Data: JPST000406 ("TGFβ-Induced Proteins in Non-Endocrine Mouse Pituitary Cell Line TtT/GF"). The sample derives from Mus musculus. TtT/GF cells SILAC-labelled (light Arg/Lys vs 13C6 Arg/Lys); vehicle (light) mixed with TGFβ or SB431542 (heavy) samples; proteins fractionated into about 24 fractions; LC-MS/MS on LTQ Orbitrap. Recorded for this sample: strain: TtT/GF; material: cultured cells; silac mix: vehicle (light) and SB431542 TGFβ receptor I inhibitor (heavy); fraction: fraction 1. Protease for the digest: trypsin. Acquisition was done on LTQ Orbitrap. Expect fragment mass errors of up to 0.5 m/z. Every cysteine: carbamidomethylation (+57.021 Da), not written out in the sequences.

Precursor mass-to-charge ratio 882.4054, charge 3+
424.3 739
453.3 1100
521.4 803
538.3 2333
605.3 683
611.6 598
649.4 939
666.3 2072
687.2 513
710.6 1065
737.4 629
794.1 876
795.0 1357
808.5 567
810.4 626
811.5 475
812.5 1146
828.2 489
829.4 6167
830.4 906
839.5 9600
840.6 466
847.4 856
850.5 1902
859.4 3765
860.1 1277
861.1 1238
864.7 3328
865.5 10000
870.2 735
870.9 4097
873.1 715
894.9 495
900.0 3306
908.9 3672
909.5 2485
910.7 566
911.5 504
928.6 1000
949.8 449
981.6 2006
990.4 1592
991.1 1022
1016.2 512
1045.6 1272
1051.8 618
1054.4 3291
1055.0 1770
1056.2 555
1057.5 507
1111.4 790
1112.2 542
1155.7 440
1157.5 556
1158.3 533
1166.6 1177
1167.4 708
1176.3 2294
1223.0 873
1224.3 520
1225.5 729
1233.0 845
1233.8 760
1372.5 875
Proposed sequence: SLLTEADAGHTEFTDEVYQNENR[Label:13C(6)]
Estimated confidence: 99%
Matched intensity: 49%
Cleavages seen: 15 of 22
Protein match: Myoferlin (Myof, Q69ZN7)
Position in protein: 905-927
Organism: Mus musculus
Order taken from the database: S1-L2, T4-E5, D7-E12
Fragment matches: 424.3 = y3, 521.4 = y4-NH3, 538.3 = y4, 649.4 = y5-NH3, 666.3 = y5, 687.2 = b13^2, 737.4 = b14^2, 795.0 = b15^2, 812.5 = y6-NH3, 829.4 = y6, 830.4 = y6 iso1, 850.5 = b16-H2O^2, 859.4 = b16^2, 900.0 = b17-H2O^2, 908.9 = b17^2, 928.6 = y7, 981.6 = b18-H2O^2, 990.4 = b18^2, 1016.2 = y17^2, 1045.6 = b19-H2O^2, 1051.8 = y18^2, 1054.4 = b19^2, 1057.5 = y8, 1111.4 = b20^2, 1166.6 = y20^2, 1176.3 = b21^2, 1223.0 = y21^2, 1225.5 = b12, 1233.0 = b22^2, 1372.5 = b13